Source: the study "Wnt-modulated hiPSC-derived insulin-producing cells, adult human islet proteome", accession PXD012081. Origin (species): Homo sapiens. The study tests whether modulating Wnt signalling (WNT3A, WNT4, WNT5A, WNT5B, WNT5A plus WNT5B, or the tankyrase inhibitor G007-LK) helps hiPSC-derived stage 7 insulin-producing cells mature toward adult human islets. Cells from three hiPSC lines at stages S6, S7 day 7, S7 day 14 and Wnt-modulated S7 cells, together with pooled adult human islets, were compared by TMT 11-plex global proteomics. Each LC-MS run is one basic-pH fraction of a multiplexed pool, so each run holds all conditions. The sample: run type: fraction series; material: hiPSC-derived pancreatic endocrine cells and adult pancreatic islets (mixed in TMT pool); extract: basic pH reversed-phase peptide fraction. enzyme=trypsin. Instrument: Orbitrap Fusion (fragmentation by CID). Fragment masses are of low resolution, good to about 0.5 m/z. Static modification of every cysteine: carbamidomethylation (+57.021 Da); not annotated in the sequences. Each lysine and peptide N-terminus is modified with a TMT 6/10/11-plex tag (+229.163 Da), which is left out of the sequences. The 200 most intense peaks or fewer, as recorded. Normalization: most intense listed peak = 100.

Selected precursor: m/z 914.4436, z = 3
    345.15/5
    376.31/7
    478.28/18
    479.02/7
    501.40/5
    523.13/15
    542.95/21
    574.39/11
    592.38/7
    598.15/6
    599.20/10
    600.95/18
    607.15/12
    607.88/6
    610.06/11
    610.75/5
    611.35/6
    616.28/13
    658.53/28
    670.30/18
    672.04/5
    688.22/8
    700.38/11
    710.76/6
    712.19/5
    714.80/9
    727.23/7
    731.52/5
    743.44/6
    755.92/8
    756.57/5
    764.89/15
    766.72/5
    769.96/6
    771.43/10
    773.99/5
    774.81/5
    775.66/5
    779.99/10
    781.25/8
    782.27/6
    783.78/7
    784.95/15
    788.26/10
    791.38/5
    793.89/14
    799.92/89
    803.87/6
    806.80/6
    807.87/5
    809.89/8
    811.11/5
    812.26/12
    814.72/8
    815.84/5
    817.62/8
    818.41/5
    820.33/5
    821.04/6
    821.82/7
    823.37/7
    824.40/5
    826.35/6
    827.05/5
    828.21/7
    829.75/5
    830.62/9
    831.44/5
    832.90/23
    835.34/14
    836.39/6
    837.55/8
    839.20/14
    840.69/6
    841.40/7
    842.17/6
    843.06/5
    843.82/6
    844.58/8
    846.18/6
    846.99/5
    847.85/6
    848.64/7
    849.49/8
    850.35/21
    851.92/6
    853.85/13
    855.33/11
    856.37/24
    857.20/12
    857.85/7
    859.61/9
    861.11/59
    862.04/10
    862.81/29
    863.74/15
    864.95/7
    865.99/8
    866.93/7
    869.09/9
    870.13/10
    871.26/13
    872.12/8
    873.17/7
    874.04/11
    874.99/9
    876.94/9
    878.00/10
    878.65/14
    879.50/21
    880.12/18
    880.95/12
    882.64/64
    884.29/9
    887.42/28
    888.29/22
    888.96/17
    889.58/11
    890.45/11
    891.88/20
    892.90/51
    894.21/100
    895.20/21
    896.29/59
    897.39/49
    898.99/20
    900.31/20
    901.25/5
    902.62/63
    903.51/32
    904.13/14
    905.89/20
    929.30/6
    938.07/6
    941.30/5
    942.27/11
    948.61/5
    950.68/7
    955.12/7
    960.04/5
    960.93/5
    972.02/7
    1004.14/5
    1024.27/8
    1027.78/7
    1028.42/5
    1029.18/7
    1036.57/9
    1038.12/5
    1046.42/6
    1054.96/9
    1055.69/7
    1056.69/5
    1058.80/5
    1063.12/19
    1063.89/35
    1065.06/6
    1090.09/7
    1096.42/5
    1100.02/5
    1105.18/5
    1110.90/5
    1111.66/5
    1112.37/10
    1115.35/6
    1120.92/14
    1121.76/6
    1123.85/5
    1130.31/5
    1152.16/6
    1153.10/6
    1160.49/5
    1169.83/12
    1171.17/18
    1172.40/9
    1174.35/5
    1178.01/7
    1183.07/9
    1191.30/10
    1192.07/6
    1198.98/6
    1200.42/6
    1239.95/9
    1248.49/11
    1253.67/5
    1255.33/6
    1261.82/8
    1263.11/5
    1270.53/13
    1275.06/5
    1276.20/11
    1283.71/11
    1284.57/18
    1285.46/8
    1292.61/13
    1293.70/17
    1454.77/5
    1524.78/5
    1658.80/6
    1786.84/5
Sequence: DRDTQNLQAQEEEREFYNAR (99%)
Elemental formula: C111[13C]4H178N35[15N]O42 | Monoisotopic mass: 2740.3004 Da | Precursor mass error: +3.1 ppm | Bond coverage: 13 of 19 | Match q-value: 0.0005 | Source protein: Smad nuclear-interacting protein 1 (SNIP1, Q8TAD8) | Location: 166-185 | Species: Homo sapiens | Neutral mass: 2740.309 Da
Fragment matches: 894.21 (b(13)²⁺) | 799.92 (y(19)³⁺) | 1063.89 (y(17)²⁺) | 542.95 (y(8)²⁺) | 891.88 (y(14)²⁺) | 670.30 (y(5)) | 1284.57 (b(19)²⁺) | 600.95 (b(8)²⁺) | 478.28 (y(7)²⁺) | 764.89 (b(11)²⁺) | 523.13 (y(4)) | 835.34 (y(13)²⁺) | 1120.92 (y(18)²⁺) | 616.28 (b(3)) | 700.38 (b(10)²⁺ or b(4)-NH3) | 1248.49 (b(18)²⁺) | 599.20 (b(3)-NH3) | 771.43 (y(12)²⁺) | 1036.57 (b(15)²⁺) | 1786.84 (b(13)) | 345.15 (b(1)) | 1253.67 (b(9)-H2O) | 501.40 (b(2))